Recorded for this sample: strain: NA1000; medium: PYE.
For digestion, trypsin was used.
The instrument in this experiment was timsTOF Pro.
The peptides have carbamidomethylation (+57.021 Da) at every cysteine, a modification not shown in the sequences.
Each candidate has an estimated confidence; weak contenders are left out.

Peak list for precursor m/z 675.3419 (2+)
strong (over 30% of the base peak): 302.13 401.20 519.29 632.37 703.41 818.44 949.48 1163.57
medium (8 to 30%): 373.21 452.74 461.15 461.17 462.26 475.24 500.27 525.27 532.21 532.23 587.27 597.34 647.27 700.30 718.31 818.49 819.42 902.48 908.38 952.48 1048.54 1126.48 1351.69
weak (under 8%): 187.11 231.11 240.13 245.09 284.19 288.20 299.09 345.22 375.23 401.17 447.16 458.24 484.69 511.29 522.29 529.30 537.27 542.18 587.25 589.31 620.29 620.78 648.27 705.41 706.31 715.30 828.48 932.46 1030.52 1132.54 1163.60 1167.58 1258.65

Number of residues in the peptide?
A total of 13 residues.

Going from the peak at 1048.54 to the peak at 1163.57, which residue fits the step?
Delta = 115.03; match: aspartate (D) (residue mass 115.03).

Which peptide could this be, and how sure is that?
1) SVDVMDALGSSIR (0.99)

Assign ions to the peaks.
949.48: y9, 519.29: y5, 1163.57: y11, 302.13: b3, 703.41: y7, 632.37: y6, 818.44: y8, 401.20: b4, 1048.54: y10, 373.21: a4, 462.26: y4, 718.31: b7, 461.17: internal DVMD, 475.24: y9++, 647.27: b6, 700.30: b7-H2O, 231.11: internal VM, 1030.52: y10-H2O, 187.11: b2, 375.23: y3

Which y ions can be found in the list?
y3, y4, y5, y6, y7, y8, y9, y10 and y11.

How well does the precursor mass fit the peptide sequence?
Referenced to the computed m/z of 675.3401, the error is +2.7 ppm.

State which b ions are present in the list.
b2, b3, b4, b6 and b7.